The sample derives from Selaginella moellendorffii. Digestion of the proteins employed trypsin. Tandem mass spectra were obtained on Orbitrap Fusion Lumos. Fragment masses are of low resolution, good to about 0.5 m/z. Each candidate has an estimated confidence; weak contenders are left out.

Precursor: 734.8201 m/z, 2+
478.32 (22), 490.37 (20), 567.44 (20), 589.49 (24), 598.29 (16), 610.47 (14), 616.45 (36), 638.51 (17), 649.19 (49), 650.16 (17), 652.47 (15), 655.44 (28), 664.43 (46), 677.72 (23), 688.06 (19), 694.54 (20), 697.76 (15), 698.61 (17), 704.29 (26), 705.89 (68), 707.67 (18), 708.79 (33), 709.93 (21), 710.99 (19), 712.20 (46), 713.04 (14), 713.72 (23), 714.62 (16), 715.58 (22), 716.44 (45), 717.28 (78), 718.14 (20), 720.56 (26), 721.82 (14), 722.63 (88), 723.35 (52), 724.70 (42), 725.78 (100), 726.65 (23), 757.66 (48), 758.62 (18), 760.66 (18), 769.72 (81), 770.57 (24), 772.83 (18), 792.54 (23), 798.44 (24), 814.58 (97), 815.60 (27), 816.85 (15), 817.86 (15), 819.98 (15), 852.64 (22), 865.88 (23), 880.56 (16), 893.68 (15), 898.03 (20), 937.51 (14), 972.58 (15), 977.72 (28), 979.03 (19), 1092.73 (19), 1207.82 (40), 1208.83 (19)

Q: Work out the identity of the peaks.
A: 725.78 [precursor-H2O 2+] | 814.58 [y8] | 757.66 [y7] | 1207.82 [y11] | 977.72 [y9] | 655.44 [b5] | 815.60 [y8 M+1] | 589.49 [y5] | 792.54 [b7-NH3] | 1092.73 [y10] | 1208.83 [y11 M+1] | 758.62 [y7 M+1] | 638.51 [b5-NH3] | 880.56 [b8] | 937.51 [b9]

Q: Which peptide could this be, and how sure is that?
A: NFDDYGPAGEDLR
Confidence: secure, 99%

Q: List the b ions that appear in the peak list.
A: b5, b8 and b9.